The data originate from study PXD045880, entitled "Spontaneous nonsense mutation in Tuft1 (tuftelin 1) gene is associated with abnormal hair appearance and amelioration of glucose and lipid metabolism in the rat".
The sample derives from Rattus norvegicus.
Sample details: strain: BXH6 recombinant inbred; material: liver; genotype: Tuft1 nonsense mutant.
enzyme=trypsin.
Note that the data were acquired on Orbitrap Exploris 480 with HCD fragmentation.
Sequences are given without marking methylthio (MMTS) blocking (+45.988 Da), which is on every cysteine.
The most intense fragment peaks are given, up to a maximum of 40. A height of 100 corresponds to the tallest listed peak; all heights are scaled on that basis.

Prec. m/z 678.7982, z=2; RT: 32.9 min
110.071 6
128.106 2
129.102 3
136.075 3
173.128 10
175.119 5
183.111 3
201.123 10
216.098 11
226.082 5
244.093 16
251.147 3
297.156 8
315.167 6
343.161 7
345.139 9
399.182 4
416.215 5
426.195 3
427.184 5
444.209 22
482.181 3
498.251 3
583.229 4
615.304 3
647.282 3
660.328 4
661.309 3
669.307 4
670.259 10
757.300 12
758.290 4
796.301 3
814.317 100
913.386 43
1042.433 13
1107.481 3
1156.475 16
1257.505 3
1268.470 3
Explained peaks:
175.12  y1
482.18  y4
583.23  y5
670.26  y6
757.30  y7
814.32  y8
913.39  y9
1042.43  y10
1156.48  y11
1257.51  y12
201.12  b2
315.17  b3
444.21  b4
796.30  y8-H2O
183.11  b2-H2O
297.16  b3-H2O
426.20  b4-H2O
427.18  b4-NH3
173.13  a2
416.22  a4
216.10  int TN
226.08  int NE-H2O
244.09  int NE
343.16  int NEV
345.14  int TNE
Hits:
1. VTNEVGSSTCSAR 99%
Modifications: only the fixed ones
Chemical formula: C51H89N17O22S2
Precursor error: +0.7 ppm
Explained intensity: 87%
Cleavages seen: 10 of 12
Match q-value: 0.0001
Protein: Titin (Ttn, A0A8I5ZUN3)
Observed mass: 1355.582 Da